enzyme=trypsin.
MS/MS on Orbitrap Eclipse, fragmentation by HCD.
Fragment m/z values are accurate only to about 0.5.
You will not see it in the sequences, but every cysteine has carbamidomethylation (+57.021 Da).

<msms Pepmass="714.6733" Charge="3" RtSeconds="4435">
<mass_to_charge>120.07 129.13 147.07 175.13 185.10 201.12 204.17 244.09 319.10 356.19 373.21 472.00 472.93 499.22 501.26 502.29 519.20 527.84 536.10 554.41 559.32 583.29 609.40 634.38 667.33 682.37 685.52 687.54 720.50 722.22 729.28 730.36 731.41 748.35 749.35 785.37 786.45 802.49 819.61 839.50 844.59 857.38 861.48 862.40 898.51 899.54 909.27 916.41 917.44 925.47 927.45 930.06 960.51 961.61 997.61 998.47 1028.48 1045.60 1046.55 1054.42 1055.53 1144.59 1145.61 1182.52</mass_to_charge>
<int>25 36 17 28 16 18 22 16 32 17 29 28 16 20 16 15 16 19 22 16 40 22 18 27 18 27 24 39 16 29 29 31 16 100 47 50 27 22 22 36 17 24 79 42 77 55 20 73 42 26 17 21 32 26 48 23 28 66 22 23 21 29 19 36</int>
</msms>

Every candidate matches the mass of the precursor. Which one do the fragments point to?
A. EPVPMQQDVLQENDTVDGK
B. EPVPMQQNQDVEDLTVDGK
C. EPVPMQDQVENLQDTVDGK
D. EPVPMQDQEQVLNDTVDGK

D, sequence EPVPMQDQEQVLNDTVDGK. Matches among the b and y ions: 13 for A, 9 for B, 12 for C and 16 for D.

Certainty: 99%
Annotated peaks: {"129.13": "y1-H2O", "147.07": "y1", "204.17": "y2", "319.10": "y3", "501.26": "y5-H2O", "519.20": "y5", "527.84": "b9^2", "554.41": "b5", "609.40": "y11^2", "634.38": "y6", "682.37": "b6", "730.36": "y7-H2O or y13^2", "748.35": "y7", "749.35": "y7 iso1", "861.48": "y8", "862.40": "y8 iso1", "909.27": "y16^2", "925.47": "b8", "960.51": "y9", "1054.42": "b9", "1182.52": "b10"}